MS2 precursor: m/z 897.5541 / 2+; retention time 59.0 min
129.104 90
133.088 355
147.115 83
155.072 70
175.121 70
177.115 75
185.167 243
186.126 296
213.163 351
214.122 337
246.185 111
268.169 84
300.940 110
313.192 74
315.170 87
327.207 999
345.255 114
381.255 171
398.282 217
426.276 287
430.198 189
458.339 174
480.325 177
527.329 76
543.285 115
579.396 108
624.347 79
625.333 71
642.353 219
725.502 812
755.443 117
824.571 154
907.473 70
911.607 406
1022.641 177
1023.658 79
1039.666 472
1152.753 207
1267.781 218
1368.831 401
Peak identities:
147.115 → y1
246.185 → y2
345.255 → y3
458.339 → y4
725.502 → y7
824.571 → y8
911.607 → y9
1039.666 → y10
1152.753 → y11
1267.781 → y12
1368.831 → y13
213.163 → b2
327.207 → b3
426.276 → b4
527.329 → b5
642.353 → b6
755.443 → b7
129.104 → y1-18
1022.641 → y10-17
624.347 → b6-18
625.333 → b6-17
185.167 → a2
398.282 → a4
186.126 → internal VN-28
214.122 → internal VN
268.169 → internal VPA
313.192 → internal VNV
315.170 → internal NVT
381.255 → internal PAVL
430.198 → internal NVTD
480.325 → internal PAVLV
579.396 → internal PAVLVV
Proposed sequence: IVNVTDIQSVPAVLVVK
How sure: 0.99
Modified residues: none
Mass error: +15.3 ppm
Bonds covered: 13 of 16
From protein: Thioredoxin family protein (RAK27_11140, A0AAW9JR77)
Precursor neutral mass: 1793.094 Da
Residues the ladder does not order: I1-V2, P11-V13

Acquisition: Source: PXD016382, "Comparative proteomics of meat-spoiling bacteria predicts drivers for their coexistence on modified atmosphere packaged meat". Sample details: material: bacterial cells; medium: meat simulation medium; time: exponential growth phase. Protease for the digest: trypsin. For these measurements the instrument was Q Exactive HF-X and fragmentation was done by HCD.